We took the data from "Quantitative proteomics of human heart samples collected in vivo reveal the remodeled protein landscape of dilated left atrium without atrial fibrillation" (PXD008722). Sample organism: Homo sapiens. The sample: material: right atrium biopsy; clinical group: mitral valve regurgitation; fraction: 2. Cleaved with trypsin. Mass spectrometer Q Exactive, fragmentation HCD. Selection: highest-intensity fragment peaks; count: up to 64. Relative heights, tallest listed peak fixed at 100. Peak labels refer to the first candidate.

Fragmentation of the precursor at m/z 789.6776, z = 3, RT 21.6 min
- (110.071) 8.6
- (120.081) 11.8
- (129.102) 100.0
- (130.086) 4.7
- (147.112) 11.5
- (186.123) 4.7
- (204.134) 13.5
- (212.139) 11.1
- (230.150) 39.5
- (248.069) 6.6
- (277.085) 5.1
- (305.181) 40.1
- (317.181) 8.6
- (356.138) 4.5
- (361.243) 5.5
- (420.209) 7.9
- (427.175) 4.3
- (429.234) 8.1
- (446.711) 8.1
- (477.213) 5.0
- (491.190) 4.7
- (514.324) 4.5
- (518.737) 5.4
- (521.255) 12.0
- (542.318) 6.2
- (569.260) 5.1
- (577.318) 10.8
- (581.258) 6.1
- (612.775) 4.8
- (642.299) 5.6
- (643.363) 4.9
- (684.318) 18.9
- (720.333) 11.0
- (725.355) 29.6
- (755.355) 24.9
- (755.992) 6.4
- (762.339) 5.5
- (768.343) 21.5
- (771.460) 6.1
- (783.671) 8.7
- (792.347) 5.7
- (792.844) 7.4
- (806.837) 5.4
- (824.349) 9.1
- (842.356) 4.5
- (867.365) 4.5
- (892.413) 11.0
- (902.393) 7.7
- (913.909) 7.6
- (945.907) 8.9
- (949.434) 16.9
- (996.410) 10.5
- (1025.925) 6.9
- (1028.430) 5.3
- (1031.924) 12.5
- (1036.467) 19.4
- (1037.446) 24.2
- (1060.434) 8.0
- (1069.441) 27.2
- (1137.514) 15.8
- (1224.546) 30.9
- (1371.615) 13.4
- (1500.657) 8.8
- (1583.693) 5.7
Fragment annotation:
| m/z | ion |
|---|---|
| 147.112 | y(1) |
| 204.134 | y(2) |
| 305.181 | y(3) |
| 420.209 | y(4) |
| 521.255 | y(5) |
| 684.318 | y(6) |
| 755.355 | y(7) |
| 892.413 | y(8) |
| 446.711 | y(8)(2+) |
| 949.434 | y(9) |
| 1036.467 | y(10) |
| 518.737 | y(10)(2+) |
| 1137.514 | y(11) |
| 569.260 | y(11)(2+) |
| 1224.546 | y(12) |
| 612.775 | y(12)(2+) |
| 1371.615 | y(13) |
| 1500.657 | y(14) |
| 824.349 | y(15)(2+) |
| 902.393 | y(17)(2+) |
| 945.907 | y(18)(2+) |
| 1025.925 | y(19)(2+) |
| 1069.441 | y(20)(2+) |
| 755.992 | y(21)(3+) |
| 230.150 | b(2) |
| 317.181 | b(3) |
| 477.213 | b(4) |
| 720.333 | b(7) |
| 867.365 | b(8) |
| 996.410 | b(9) |
| 806.837 | b(15)(2+) |
| 842.356 | b(16)(2+) |
| 1031.924 | b(19)(2+) |
| 129.102 | y(1)-18 |
| 130.086 | y(1)-17 |
| 186.123 | y(2)-18 |
| 1583.693 | y(15)-64 |
| 792.347 | y(15)-64(2+) |
| 913.909 | y(18)-64(2+) |
| 1037.446 | y(20)-64(2+) |
| 1060.434 | y(20)-18(2+) |
| 212.139 | b(2)-18 |
| 768.343 | prec-64(3+) |
| 783.671 | prec-18(3+) |
| 248.069 | int. SC[+57.0215] |
| 277.085 | int. M[+15.9949]E |
| 110.071 | immonium H |
| 120.081 | immonium F |
| 792.844 | y(15)-64(2+) isotope |
First choice: TKSC[+57.0215]SGVM[+15.9949]EFSTSGHAYTDTGK, confident, 99%
Modifications: carbamidomethylation on C4 and oxidation on M8 | Monoisotopic mass: 2366.0155 Da | Precursor error: -1.9 ppm | Intensity explained: 86% | Bonds covered: 20 of 21 | Protein's organism: Homo sapiens | Precursor neutral mass: 2366.011 Da